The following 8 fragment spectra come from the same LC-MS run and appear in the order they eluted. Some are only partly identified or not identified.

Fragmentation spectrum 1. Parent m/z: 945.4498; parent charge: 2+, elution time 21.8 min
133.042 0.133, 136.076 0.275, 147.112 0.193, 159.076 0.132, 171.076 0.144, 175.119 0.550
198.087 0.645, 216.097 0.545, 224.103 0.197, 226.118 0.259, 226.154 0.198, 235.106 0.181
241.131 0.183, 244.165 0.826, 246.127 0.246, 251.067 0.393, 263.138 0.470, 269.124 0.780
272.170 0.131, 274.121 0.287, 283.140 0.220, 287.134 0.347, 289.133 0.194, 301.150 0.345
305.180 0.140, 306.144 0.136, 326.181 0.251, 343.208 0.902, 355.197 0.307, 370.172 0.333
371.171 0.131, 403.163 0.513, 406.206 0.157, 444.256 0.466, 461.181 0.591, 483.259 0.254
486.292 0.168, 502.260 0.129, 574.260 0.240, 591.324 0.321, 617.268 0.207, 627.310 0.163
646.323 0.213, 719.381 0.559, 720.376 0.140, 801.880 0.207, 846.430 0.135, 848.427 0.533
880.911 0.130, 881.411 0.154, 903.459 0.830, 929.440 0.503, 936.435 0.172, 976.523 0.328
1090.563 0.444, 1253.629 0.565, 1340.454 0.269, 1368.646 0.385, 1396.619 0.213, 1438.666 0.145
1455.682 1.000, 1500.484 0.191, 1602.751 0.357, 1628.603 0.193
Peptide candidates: {"GASAFSDYNKEQFTPAR at M+1": "99%"}
Ions assigned:
- y1, 175.12
- y3, 343.21
- y4, 444.26
- y5, 591.32
- y6, 719.38
- y7, 848.43
- y8, 976.52
- y9, 1090.56
- y10, 1253.63
- y10 2+, 627.31
- y11, 1368.65
- y12, 1455.68
- y13, 1602.75
- y13 2+, 801.88
- y15 2+, 880.91
- b3, 216.10
- b4, 287.13
- y3-NH3, 326.18
- y12-NH3, 1438.67
- b3-H2O, 198.09
- b4-H2O, 269.12
- parent-NH3 2+, 936.44
- int(AS), 159.08
- int(FS), 235.11
- int(SAF), 306.14
- int(YNK), 406.21
- imm(Y), 136.08
- y15 2+ M+1, 881.41

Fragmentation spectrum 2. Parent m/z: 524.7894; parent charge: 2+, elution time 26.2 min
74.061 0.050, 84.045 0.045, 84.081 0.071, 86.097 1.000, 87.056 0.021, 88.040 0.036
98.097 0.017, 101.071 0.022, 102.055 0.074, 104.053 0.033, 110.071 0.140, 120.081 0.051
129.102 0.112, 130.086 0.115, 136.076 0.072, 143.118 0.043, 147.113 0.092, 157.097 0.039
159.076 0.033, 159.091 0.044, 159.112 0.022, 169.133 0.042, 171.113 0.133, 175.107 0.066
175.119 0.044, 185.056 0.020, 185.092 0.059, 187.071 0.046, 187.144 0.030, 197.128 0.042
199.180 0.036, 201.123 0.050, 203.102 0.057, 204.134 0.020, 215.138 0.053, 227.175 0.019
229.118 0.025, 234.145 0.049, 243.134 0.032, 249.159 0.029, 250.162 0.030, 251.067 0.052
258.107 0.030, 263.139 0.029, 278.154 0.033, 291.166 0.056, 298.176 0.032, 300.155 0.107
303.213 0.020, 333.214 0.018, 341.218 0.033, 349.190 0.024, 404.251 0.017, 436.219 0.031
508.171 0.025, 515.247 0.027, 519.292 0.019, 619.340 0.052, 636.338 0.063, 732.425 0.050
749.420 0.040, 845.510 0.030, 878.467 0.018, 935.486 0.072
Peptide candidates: no confident match

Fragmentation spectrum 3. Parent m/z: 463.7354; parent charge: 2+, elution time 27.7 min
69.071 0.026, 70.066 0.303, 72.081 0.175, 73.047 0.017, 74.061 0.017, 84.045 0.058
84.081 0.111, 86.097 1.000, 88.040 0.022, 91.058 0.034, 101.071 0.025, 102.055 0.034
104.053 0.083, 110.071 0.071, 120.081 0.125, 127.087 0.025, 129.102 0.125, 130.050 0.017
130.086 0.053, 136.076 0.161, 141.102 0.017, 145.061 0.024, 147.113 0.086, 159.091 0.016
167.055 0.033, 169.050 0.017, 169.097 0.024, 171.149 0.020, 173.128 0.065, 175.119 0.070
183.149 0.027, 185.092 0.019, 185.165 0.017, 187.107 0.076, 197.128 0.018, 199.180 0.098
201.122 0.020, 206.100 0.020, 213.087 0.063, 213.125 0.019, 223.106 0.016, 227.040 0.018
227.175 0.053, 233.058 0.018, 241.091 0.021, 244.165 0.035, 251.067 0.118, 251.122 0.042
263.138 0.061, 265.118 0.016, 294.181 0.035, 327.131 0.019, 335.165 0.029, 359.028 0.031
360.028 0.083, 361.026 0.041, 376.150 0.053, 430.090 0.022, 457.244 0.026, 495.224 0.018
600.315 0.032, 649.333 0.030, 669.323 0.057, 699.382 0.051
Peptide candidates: {"SGIPDYFK": "65%"}
Ions assigned:
- y1, 147.11
- y2, 294.18
- y3, 457.24
- y5, 669.32
- y5 2+, 335.17
- b2, 145.06
- y1-H2O, 129.10
- y1-NH3, 130.09
- int(PD-CO), 185.09
- int(PD), 213.09
- int(PDY), 376.15
- imm(P), 70.07
- imm(K-NH3), 84.08
- imm(L/I), 86.10
- imm(D), 88.04
- imm(F), 120.08
- imm(Y), 136.08

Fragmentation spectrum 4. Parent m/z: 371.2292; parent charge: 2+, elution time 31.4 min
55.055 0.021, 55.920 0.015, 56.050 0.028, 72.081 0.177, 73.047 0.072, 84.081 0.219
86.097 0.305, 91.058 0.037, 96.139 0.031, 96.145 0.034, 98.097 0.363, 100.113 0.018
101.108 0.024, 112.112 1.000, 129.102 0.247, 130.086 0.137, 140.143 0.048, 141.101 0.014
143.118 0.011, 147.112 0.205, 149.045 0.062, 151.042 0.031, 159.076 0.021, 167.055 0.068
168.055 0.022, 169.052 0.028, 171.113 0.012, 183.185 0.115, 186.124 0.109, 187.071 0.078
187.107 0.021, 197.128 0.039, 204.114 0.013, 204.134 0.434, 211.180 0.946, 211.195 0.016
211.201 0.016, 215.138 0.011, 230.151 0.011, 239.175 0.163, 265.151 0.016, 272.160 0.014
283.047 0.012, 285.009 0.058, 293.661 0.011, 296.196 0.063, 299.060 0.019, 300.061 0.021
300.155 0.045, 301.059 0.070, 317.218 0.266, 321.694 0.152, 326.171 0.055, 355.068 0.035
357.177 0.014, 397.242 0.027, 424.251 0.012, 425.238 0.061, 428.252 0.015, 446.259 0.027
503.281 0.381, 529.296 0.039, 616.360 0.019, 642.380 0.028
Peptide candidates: {"(+26)-VLGELGK": "85%"}
Precursor error: +0.8 ppm
Ions assigned:
- y1, 147.11
- y2, 204.13
- y3, 317.22
- y4, 446.26
- y5, 503.28
- y6, 616.36
- b2, 239.18
- b3, 296.20
- b4, 425.24
- y1-H2O, 129.10
- y1-NH3, 130.09
- y2-H2O, 186.12
- y2-NH3, 187.11
- y4-H2O, 428.25
- a1, 98.10
- a2, 211.18
- a4, 397.24
- int(LG-CO), 143.12
- int(GE-CO), 159.08
- int(LG), 171.11
- int(GE), 187.07
- int(LGE), 300.16
- int(GELG), 357.18
- imm(V), 72.08
- imm(K-NH3), 84.08
- imm(L/I), 86.10
- imm(K), 101.11

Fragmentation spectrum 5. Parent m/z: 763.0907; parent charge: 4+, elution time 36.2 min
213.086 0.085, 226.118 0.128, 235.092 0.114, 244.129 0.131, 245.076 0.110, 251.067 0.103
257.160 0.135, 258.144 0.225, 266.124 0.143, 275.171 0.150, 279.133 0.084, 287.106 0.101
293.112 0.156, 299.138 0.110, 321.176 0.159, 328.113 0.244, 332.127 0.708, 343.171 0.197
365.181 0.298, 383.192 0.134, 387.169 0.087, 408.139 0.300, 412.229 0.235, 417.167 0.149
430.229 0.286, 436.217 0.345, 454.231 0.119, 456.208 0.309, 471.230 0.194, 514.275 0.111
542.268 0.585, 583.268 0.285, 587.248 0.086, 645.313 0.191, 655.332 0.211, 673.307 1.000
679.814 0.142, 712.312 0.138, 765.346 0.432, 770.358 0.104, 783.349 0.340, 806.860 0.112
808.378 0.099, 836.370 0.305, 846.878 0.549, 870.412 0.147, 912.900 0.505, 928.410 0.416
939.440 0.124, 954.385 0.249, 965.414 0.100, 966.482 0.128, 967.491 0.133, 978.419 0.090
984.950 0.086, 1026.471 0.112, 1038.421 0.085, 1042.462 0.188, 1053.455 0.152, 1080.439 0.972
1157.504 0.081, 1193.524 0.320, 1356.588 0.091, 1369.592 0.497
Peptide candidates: {"RADQAMYEDLYYGNPYRGDN(deam)GWHQK at M+1": "90%"}
Ions assigned:
- y2, 275.17
- y3, 412.23
- y5, 655.33
- y6, 770.36
- y11 2+, 679.81
- y13 2+, 765.35
- y14 2+, 846.88
- y15 2+, 928.41
- y16 2+, 984.95
- y17 2+, 1042.46
- b3, 343.17
- b4, 471.23
- b5, 542.27
- b6, 673.31
- b7, 836.37
- b8, 965.41
- b9, 1080.44
- b10, 1193.52
- b11, 1356.59
- y2-H2O, 257.16
- y2-NH3, 258.14
- a5, 514.28
- a6, 645.31
- a7, 808.38
- int(ED), 245.08
- int(HQ), 266.12
- int(YE), 293.11
- int(YED), 408.14

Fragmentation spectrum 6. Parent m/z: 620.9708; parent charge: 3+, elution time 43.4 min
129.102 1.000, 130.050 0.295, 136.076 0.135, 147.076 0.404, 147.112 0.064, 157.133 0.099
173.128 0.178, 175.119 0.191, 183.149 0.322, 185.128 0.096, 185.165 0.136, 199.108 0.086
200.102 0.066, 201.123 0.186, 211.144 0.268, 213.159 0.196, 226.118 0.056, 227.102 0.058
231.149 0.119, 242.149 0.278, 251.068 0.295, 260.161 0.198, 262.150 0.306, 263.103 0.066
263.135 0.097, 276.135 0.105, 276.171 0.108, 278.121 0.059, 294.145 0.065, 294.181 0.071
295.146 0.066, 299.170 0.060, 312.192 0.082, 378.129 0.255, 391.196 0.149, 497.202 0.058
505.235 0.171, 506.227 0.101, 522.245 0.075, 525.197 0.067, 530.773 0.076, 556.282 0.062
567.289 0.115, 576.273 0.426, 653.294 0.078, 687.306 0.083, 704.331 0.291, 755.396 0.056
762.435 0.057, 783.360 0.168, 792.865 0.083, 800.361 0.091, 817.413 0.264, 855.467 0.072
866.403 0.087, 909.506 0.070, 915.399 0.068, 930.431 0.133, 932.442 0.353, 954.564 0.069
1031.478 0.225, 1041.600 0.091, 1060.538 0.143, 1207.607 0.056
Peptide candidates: {"KFDDFFKDLQANESR at M+1": "99%"}
Ions assigned:
- y1, 175.12
- y2, 262.15
- y4, 505.24
- y5, 576.27
- y6, 704.33
- y7, 817.41
- y8, 932.44
- y9, 1060.54
- y9 2+, 530.77
- y10, 1207.61
- y13 2+, 792.87
- y14 2+, 866.40
- b2, 276.17
- b3, 391.20
- b4, 506.23
- b5, 653.29
- b6, 800.36
- b8 2+, 522.25
- y6-NH3, 687.31
- int(FDD), 378.13
- int(FDDF), 525.20

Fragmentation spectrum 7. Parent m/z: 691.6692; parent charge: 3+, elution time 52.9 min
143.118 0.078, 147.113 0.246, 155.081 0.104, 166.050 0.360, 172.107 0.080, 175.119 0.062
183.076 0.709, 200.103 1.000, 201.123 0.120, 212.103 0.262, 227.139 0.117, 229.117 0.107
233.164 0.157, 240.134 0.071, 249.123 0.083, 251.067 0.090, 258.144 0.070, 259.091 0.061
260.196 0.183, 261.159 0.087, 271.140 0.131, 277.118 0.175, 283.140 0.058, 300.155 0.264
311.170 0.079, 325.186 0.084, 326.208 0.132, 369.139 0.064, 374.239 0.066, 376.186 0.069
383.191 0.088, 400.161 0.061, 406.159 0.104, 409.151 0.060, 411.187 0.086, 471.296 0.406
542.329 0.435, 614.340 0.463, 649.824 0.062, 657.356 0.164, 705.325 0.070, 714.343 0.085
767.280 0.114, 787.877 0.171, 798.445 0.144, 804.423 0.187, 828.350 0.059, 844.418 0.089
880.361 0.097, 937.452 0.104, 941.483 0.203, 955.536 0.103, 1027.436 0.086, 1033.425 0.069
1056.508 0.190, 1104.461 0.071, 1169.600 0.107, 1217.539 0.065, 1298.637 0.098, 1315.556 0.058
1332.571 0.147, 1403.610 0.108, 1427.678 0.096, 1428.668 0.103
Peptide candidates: {"AQADLFEELDHFDAPNIK": "99%"}
Precursor error: +0.3 ppm
Ions assigned:
- y1, 147.11
- y2, 260.20
- y3, 374.24
- y4, 471.30
- y5, 542.33
- y6, 657.36
- y7, 804.42
- y8, 941.48
- y9, 1056.51
- y10, 1169.60
- y11, 1298.64
- y11 2+, 649.82
- y12, 1427.68
- y12 2+, 714.34
- y13 2+, 787.88
- y14 2+, 844.42
- y16 2+, 937.45
- b2, 200.10
- b3, 271.14
- b2-NH3, 183.08
- b4-NH3, 369.14
- a2, 172.11
- int(DL-CO), 201.12
- int(PN), 212.10
- int(DL), 229.12
- int(LF-CO), 233.16
- int(FE-CO), 249.12
- int(EE), 259.09
- int(LF), 261.16
- int(FE), 277.12
- int(APN), 283.14
- int(ADL), 300.16
- int(PNI), 325.19
- int(DLF), 376.19
- int(DHF), 400.16
- int(FEE), 406.16

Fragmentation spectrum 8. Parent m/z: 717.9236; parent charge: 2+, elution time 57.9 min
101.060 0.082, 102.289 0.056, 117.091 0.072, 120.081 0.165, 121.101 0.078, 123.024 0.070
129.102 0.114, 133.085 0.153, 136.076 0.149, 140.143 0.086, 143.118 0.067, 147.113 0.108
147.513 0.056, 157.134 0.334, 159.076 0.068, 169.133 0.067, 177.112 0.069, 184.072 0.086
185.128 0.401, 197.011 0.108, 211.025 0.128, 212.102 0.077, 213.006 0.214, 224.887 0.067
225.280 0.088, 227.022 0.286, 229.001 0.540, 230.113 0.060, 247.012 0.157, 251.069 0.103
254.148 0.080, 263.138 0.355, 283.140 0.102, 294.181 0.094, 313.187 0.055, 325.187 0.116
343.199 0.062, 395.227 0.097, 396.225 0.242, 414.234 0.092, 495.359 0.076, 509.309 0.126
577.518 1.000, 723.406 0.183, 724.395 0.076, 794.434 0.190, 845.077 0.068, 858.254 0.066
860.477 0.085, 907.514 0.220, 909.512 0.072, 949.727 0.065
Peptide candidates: {"ALAGTIIAGASLTFK at M+1": "99%"}
Ions assigned:
- y1, 147.11
- y2, 294.18
- y3, 395.23
- y7, 723.41
- y8, 794.43
- y9, 907.51
- b2, 185.13
- b4, 313.19
- b5, 414.23
- y1-H2O, 129.10
- b5-H2O, 396.23
- b6-H2O, 509.31
- a2, 157.13
- int(AGT-H2O), 212.10
- int(AGT), 230.11
- int(LAGT), 343.20
- imm(F), 120.08

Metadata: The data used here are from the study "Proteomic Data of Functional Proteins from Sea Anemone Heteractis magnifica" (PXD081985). Proteins of the sea anemone Heteractis magnifica tentacle and column were profiled by integrating transcriptome and shotgun proteomics to catalogue venom and functional protein families. This deposit holds tissue proteome runs; the tissues were compared descriptively. Tissue lysed in urea buffer with protease inhibitors, 10 kDa ultrafiltration, TCEP reduction, iodoacetamide alkylation, acetone precipitation, trypsin digestion, C18 desalting; Easy-nanoLC 1200 with Q Exactive Plus, positive mode, HCD data-dependent acquisition. Recorded for this sample: organism: Heteractis magnifica; material: tentacle tissue. For digestion, trypsin was used. Fragmentation: HCD.